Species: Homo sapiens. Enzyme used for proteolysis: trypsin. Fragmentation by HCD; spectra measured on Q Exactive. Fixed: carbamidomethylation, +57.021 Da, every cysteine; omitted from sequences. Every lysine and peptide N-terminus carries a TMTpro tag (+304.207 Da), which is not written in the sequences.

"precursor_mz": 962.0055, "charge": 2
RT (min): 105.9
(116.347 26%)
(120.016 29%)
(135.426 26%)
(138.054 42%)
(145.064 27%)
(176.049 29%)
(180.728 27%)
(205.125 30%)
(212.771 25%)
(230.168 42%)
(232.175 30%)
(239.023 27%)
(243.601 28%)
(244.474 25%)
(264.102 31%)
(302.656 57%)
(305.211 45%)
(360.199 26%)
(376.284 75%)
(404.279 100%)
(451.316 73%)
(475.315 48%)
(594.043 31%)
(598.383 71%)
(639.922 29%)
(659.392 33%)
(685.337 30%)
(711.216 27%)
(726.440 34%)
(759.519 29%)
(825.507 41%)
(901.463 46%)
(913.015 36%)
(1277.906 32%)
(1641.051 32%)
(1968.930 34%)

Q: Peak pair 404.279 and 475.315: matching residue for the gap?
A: The observed gap, 71.036, agrees with the residue mass of alanine (A), 71.037.

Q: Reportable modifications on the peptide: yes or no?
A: Yes. To report: phosphorylation on S7.

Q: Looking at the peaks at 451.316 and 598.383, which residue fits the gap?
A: The residue mass of phenylalanine (F) is 147.068, which matches the gap of 147.067.

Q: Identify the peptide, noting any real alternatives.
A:
1) VAGQDGS[Phospho]VVQFK (0.99)

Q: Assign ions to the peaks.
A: intact tag = 305.211, a1+ = 376.284, b1+ = 404.279, y1+ = 451.316, b2+ = 475.315, y2+ = 598.383, y3+ = 726.440, y4+ = 825.507, b7-H3PO4+ = 901.463, parent-H3PO4++ = 913.015

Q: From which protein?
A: Small ubiquitin-related modifier 3 (SUMO3, P55854), residues 21 to 32 (not unique: other genes encoding it, 2).

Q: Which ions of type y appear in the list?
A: y1, y2, y3 and y4.

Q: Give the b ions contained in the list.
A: b1 and b2.

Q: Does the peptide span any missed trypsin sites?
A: Missed cleavages: none.